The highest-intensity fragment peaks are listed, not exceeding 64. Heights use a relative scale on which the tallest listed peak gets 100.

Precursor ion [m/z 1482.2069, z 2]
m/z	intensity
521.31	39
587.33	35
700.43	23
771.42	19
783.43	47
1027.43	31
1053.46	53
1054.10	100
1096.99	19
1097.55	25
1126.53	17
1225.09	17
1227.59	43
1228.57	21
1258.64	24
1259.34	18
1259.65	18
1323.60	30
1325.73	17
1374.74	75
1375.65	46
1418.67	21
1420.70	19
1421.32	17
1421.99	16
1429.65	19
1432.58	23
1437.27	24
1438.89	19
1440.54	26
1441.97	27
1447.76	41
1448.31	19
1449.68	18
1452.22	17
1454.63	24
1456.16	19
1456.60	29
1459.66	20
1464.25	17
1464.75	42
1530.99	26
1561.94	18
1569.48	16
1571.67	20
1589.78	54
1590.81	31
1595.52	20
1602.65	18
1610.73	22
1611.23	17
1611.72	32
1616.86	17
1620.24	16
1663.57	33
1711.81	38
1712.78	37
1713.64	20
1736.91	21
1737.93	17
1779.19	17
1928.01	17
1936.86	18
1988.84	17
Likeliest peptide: (+57.02)-SELEAIASPPAETHVFTVEDFDAFQR
ID confidence: uncertain
Lower-ranked matches: SE(+57.02)LEAIASPPAETHVFTVEDFDAFQR - outside chance; SELE(+57.02)AIASPPAETHVFTVEDFDAFQR - outside chance
Neutral mass: 2962.399 Da
Peaks accounted for (first sequence):
521.31	39	y4
587.33	35	b5
700.43	23	b6
771.42	19	b7
783.43	47	y6
1027.43	31	y8
1053.46	53	y18++
1054.10	100	unknown
1096.99	19	y19++
1097.55	25	unknown
1126.53	17	y9
1225.09	17	y22++
1227.59	43	y10
1228.57	21	y10 isotope
1258.64	24	unknown
1259.34	18	unknown
1259.65	18	unknown
1323.60	30	unknown
1325.73	17	unknown
1374.74	75	y11
1375.65	46	y11 isotope
1418.67	21	unknown
1420.70	19	unknown
1421.32	17	unknown
1421.99	16	unknown
1429.65	19	unknown
1432.58	23	unknown
1437.27	24	unknown
1438.89	19	unknown
1440.54	26	unknown
1441.97	27	unknown
1447.76	41	unknown
1448.31	19	unknown
1449.68	18	unknown
1452.22	17	unknown
1454.63	24	unknown
1456.16	19	unknown
1456.60	29	y12-NH3
1459.66	20	unknown
1464.25	17	unknown
1464.75	42	unknown
1530.99	26	unknown
1561.94	18	unknown
1569.48	16	unknown
1571.67	20	unknown
1589.78	54	b15
1590.81	31	b15 isotope
1595.52	20	unknown
1602.65	18	unknown
1610.73	22	y13
1611.23	17	unknown
1611.72	32	unknown
1616.86	17	unknown
1620.24	16	unknown
1663.57	33	unknown
1711.81	38	y14
1712.78	37	y14 isotope
1713.64	20	unknown
1736.91	21	b16
1737.93	17	b16 isotope
1779.19	17	unknown
1928.01	17	unknown
1936.86	18	b18
1988.84	17	unknown

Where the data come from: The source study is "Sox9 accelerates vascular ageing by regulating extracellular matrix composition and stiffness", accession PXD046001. Taxonomy: Homo sapiens. The study asks how Sox9 and cellular senescence shape the composition of the extracellular matrix made by human vascular smooth muscle cells. Decellularized matrix from young primary cells (control or Sox9 overexpression) and from replicatively senescent cells was analysed by label-free proteomics, with two donor isolates per group. Sample details: strain: primary aortic vascular smooth muscle cells; material: decellularized extracellular matrix; genotype: control; cell state: replicatively senescent (late passage). Peptides were produced with trypsin as the protease. Spectrometer: Orbitrap Fusion Lumos. Expect fragment mass errors of up to 0.5 m/z.